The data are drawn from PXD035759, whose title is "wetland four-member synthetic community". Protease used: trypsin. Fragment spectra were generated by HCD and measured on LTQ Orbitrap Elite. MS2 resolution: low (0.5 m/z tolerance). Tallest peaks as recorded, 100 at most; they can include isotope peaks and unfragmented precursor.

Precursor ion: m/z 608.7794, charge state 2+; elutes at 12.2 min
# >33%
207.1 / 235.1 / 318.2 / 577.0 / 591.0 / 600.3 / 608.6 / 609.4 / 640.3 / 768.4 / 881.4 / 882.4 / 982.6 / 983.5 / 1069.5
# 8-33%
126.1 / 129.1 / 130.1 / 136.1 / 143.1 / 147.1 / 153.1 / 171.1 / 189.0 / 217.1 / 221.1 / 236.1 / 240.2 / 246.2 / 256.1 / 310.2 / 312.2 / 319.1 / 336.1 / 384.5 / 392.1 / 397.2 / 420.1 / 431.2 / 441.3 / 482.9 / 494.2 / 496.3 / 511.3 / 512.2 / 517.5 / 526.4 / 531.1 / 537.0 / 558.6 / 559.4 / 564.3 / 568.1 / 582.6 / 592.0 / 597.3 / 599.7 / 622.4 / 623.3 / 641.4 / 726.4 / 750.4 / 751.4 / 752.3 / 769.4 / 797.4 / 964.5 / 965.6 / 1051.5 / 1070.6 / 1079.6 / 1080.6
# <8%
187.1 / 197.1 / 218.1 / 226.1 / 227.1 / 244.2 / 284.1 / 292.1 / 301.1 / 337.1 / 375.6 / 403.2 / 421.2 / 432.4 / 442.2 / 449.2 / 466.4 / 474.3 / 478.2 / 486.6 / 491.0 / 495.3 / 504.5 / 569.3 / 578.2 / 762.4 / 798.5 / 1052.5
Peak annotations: 147.1 = y1, 310.2 = y2, 397.2 = y3, 511.3 = y4, 640.3 = y5, 768.4 = y6, 881.4 = y7, 441.3 = y7^2+, 982.6 = y8, 1069.5 = y9, 235.1 = b2, 336.1 = b3, 449.2 = b4, 129.1 = y1-18, 292.1 = y2-18, 964.5 = y8-18, 1051.5 = y9-18, 217.1 = b2-18, 318.2 = b3-18, 431.2 = b4-18, 207.1 = a2, 599.7 = precursor-18^2+, 136.1 = Y immonium, 512.2 = y4 iso1, 641.4 = y5 iso1, 769.4 = y6 iso1, 882.4 = y7 iso1, 983.5 = y8 iso1
Proposed peptide: M(+15.99)STLQENSYK
Posterior probability: 99%
Modifications: oxidation on M1; Explained intensity: 46%; From protein: ABC transporter related (Ccel_2159, B8I468); Location: 212-221; Protein's organism: Ruminiclostridium cellulolyticum; Neutral mass: 1215.544 Da; Order taken from the database: none